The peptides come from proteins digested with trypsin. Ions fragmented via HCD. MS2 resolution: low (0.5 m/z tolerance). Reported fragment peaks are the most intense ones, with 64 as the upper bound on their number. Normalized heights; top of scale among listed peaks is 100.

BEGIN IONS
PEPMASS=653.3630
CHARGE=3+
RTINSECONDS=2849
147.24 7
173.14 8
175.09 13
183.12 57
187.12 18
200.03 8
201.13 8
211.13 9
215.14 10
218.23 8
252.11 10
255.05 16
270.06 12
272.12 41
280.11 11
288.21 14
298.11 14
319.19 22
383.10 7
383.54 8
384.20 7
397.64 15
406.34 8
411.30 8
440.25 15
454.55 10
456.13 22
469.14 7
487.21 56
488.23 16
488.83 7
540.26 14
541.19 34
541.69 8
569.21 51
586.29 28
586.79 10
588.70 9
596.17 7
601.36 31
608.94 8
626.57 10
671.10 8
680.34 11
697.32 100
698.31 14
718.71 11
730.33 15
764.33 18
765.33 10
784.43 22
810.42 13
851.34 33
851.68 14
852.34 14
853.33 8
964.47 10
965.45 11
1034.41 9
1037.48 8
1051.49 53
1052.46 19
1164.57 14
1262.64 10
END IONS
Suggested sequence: RDPSLKPLSISYNPATAK - confident
Elemental formula: C87H144N24O27
Monoisotopic mass: 1957.0633 Da
Backbone bonds with an ion: 14 of 17
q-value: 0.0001
Measured neutral mass: 1957.067 Da
Order taken from the database: R1-D2, P3-S4, P14-A15
Explained peaks:
147.24 → y1
218.23 → y2
319.19 → y3
487.21 → y5
601.36 → y6
764.33 → y7
383.10 → y7^2
851.34 → y8
964.47 → y9
1051.49 → y10
1164.57 → y11
272.12 → b2
456.13 → b4
569.21 → b5
697.32 → b6
397.64 → b7^2
454.55 → b8^2
200.03 → y2-H2O
201.13 → y2-NH3
469.14 → y5-H2O
1034.41 → y10-NH3
255.05 → b2-NH3
680.34 → b6-NH3
488.83 → b9-H2O^2
488.23 → y5+i
698.31 → b6+i
765.33 → y7+i
1052.46 → y10+i